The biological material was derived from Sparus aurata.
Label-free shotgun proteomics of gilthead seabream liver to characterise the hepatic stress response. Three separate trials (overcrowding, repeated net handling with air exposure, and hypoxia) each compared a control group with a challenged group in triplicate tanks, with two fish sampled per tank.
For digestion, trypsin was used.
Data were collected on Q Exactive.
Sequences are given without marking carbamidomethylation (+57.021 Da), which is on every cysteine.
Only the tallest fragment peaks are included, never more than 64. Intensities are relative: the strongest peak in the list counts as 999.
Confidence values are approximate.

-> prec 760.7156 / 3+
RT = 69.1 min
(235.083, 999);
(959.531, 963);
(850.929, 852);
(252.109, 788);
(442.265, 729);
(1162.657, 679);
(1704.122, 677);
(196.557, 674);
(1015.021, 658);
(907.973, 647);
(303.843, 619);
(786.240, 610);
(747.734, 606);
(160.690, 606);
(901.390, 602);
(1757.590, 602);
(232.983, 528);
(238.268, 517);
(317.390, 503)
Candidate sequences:
  NHNTINMRPQDPTAFSPLAR [60%]
Identified fragments:
959.53 y9
850.93 y15²⁺
1015.02 y18²⁺ +NTI
252.11 b2 +NH
235.08 b2-NH3